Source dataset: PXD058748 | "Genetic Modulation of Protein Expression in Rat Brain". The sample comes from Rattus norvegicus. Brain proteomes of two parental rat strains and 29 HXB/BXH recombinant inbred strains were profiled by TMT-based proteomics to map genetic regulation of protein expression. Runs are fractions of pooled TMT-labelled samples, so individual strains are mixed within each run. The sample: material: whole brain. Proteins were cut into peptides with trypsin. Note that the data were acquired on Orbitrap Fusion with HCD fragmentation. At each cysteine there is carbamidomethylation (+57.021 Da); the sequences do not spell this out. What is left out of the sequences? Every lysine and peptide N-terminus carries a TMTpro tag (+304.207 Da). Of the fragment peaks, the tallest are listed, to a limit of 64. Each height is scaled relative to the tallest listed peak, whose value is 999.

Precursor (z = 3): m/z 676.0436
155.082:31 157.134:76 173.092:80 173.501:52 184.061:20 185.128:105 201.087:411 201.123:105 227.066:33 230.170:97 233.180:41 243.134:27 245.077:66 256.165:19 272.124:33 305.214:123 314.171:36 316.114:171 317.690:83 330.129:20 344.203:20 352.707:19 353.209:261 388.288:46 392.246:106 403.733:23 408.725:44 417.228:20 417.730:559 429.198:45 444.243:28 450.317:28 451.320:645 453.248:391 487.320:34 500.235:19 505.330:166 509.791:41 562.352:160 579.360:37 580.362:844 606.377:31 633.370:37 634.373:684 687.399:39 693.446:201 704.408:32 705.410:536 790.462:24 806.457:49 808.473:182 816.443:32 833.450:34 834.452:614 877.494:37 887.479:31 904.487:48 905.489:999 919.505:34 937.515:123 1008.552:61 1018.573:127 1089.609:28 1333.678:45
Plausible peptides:
* SLEAEALAEDIEK	firm, 99%
Modified residues: only the fixed ones | Intensity explained: 77% | Bond coverage: 12 of 12 | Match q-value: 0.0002 | Protein match: SLIT-ROBO Rho GTPase activating protein 3 (Srgap3, A0A8I6GHT9) | Location: 959-971 | Neutral mass: 2025.109 Da | Stretches of unproven order: none
Fragment assignments:
155.082 31 ?
157.134 76 int AL-CO
173.092 80 int EA-CO
173.501 52 ?
184.061 20 ?
185.128 105 int AL
201.087 411 int EA
201.123 105 ?
227.066 33 int ED-H2O
230.170 97 ?
233.180 41 ?
243.134 27 int LE
245.077 66 int ED
256.165 19 int ALA
272.124 33 int AEA
305.214 123 whole tag
314.171 36 int LEA
316.114 171 int AED
317.690 83 ?
330.129 20 int EAE
344.203 20 ?
352.707 19 ?
353.209 261 ?
388.288 46 ?
392.246 106 b1
403.733 23 ?
408.725 44 ?
417.228 20 ?
417.730 559 ?
429.198 45 int LAED
444.243 28 ?
450.317 28 ?
451.320 645 y1
453.248 391 ?
487.320 34 b2-H2O
500.235 19 ?
505.330 166 b2
509.791 41 ?
562.352 160 y2-H2O
579.360 37 ?
580.362 844 y2
606.377 31 a3
633.370 37 ?
634.373 684 b3
687.399 39 b4-H2O
693.446 201 y3
704.408 32 ?
705.410 536 b4
790.462 24 y4-H2O
806.457 49 a5
808.473 182 y4
816.443 32 b5-H2O
833.450 34 ?
834.452 614 b5
877.494 37 a6
887.479 31 b6-H2O
904.487 48 ?
905.489 999 b6
919.505 34 y5-H2O
937.515 123 y5
1008.552 61 y6
1018.573 127 b7
1089.609 28 b8
1333.678 45 b10